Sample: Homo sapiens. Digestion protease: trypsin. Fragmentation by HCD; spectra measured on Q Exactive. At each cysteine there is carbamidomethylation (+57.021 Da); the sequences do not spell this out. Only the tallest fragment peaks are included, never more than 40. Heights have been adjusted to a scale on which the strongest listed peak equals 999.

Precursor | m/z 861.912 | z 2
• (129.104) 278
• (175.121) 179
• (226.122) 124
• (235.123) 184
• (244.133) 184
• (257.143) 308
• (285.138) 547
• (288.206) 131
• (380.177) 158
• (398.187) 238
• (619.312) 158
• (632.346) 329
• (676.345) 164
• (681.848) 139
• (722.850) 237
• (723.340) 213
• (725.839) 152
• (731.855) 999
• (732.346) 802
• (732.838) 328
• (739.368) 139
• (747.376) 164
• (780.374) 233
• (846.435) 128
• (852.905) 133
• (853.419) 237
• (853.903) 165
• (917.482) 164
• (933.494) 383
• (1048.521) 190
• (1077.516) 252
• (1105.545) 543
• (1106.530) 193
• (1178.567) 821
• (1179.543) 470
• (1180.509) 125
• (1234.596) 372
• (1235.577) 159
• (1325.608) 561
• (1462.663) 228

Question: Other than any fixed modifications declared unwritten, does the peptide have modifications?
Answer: No, nothing to report.

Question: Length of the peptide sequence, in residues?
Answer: A total of 14 residues.

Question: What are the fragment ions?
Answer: 175.121 [y1], 288.206 [y2], 632.346 [y5], 747.376 [y6], 846.435 [y7], 917.482 [y8], 1077.516 [y9], 1178.567 [y10], 1325.608 [y11], 1462.663 [y12], 731.855 [y12++], 780.374 [y13++], 398.187 [b3], 722.850 [y12-H2O++], 723.340 [y12-NH3++], 380.177 [b3-H2O], 852.905 [precursor-H2O++], 235.123 [internal PH], 257.143 [internal HF-CO], 285.138 [internal HF]

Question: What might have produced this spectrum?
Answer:
  YPHFTCAVDTENIR, 0.99

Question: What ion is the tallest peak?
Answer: The ion y12++ accounts for m/z 731.855: the last 12 residues (HFTCAVDTENIR), charge 2+.

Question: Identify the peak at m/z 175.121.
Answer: Identity of m/z 175.121: y1 - the last residue (R), charge 1+.

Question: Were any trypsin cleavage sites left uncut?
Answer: None were missed.

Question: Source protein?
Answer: Guanine nucleotide-binding protein G(s) subunit alpha isoforms short (GNAS, P63092), residues 360 to 373 (shared; other genes: 1).